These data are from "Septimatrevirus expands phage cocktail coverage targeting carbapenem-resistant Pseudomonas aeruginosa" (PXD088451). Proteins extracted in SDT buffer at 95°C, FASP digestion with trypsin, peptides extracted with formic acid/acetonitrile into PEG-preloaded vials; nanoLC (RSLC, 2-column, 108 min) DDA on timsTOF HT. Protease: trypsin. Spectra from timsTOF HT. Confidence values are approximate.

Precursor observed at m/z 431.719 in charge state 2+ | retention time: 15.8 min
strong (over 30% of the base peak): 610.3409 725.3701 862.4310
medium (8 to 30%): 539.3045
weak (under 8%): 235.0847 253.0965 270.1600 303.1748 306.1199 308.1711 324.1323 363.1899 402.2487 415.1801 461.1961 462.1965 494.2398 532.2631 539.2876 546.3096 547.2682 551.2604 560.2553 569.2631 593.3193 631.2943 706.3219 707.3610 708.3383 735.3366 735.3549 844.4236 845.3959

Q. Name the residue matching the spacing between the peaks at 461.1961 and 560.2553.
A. The gap equals 99.0592 and corresponds to valine (V), which has a residue mass of 99.0684.

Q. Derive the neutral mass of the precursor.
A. That works out to 861.423 Da: (m/z − 1.00728) × 2.

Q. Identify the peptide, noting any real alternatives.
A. HDAHVAGR
Chance of being right: 0.99

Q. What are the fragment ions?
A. {"b2-H2O+": 235.0847, "b2+": 253.0965, "y5++": 270.1600, "y3+": 303.1748, "b3-H2O+": 306.1199, "internal-AHV": 308.1711, "b3+": 324.1323, "y7++": 363.1899, "y4+": 402.2487, "b4+": 461.1961, "a5+": 532.2631, "y5+": 539.3045, "b5+": 560.2553, "y6-NH3+": 593.3193, "y6+": 610.3409, "b6+": 631.2943, "y7-H2O+": 707.3610, "y7-NH3+": 708.3383, "y7+": 725.3701, "prec+": 862.4310}

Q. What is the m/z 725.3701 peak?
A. The signal at m/z 725.3701 is annotated y7+: the last 7 residues (DAHVAGR), charge 1+.

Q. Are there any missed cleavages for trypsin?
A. No site was missed.